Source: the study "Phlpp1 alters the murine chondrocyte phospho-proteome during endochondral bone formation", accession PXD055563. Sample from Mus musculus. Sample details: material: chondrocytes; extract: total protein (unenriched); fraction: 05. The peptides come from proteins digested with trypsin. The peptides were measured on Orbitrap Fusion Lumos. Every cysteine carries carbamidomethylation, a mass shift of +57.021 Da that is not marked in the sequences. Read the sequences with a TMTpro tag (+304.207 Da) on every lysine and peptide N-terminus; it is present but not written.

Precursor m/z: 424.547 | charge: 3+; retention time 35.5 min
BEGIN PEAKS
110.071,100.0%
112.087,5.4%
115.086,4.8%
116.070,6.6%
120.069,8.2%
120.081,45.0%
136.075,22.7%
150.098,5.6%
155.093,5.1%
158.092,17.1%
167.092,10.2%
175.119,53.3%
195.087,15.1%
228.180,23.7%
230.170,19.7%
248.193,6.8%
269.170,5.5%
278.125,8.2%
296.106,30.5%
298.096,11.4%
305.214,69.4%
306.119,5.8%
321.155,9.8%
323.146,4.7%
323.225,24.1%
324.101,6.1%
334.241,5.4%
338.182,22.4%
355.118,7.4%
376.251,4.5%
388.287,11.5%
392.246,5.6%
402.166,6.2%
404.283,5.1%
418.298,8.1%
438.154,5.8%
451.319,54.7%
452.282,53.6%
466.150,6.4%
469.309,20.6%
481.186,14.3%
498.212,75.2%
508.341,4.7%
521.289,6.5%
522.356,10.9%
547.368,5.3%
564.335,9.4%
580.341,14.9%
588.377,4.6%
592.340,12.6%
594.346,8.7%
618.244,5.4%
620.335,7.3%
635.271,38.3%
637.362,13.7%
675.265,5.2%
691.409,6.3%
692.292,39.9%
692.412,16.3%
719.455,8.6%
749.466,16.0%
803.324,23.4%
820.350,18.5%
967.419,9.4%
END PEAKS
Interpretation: FQGHCYR [99%]
Modified residues: only the fixed ones | Elemental formula: C50[13C]7H83N15[15N]2O14S | Share of listed intensity explained: 67% | Cleavages seen: 6 of 6 | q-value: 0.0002 | Observed mass: 1270.619 Da | Residues whose order the peaks leave open: none
Fragment ions:
imm H 110.071
imm R-NH3 112.087
imm F 120.081
imm Y 136.075
y1-NH3 158.092
int(GH-CO) 167.092
y1 175.119
int(GH) 195.087
int(CY-CO) 296.106
int(HC) 298.096
cleaved tag 305.214
y2-NH3 321.155
int(QGH) 323.146
int(CY) 324.101
y2 338.182
int(GHC) 355.118
y6-NH3++ 402.166
b1 452.282
y3-NH3 481.186
y3 498.212
b2 580.341
y4-NH3 618.244
b3-NH3 620.335
y4 635.271
b3 637.362
y5-NH3 675.265
y5 692.292
y6-NH3 803.324
y6 820.350